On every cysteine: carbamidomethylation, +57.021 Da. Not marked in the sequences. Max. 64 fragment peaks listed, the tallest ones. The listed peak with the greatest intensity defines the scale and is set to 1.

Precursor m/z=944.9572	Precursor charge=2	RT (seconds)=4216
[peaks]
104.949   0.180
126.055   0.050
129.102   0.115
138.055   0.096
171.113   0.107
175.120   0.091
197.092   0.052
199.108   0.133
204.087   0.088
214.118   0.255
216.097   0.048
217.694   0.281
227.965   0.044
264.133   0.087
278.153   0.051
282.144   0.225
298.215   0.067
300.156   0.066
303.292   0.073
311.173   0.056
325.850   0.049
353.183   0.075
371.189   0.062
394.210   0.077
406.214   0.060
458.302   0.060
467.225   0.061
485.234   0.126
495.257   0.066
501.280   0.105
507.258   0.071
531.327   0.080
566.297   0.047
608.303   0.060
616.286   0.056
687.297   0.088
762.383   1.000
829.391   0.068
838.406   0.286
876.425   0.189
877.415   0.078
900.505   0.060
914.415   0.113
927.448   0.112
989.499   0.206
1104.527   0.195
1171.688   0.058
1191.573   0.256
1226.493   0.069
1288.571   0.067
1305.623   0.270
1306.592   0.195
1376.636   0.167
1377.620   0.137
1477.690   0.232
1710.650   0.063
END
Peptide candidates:
- VNPTTANSDLNPGTTQMK: 99%
Formula: C77H129N23O30S | Matched intensity: 64% | Neutral mass: 1887.900 Da
Peaks accounted for: 278.15 = y2; 406.21 = y3; 507.26 = y4; 608.30 = y5; 762.38 = y7; 876.43 = y8; 989.50 = y9; 495.26 = y9++; 1104.53 = y10; 1191.57 = y11; 1305.62 = y12; 1376.64 = y13; 1477.69 = y14; 838.41 = y16++; 214.12 = b2; 311.17 = b3; 129.10 = y1-H2O; 1288.57 = y12-NH3; 829.39 = y16-H2O++; 197.09 = b2-NH3; 394.21 = b4-H2O; 566.30 = b6-H2O; 171.11 = internal PT-CO; 199.11 = internal PT; 282.14 = internal PTT-H2O; 300.16 = internal PTT; 371.19 = internal PTTA; 485.23 = internal PTTAN

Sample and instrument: The sample was obtained from Homo sapiens. Non-targeted proteomics of post-mortem brain tissue from Parkinson's disease patients with a GBA1 mutation, idiopathic Parkinson's disease patients and matched controls. The study asks how protein levels and pathways differ between these groups across five brain regions. Digestion of the proteins employed trypsin. Fragmentation: HCD; instrument: Q Exactive HF.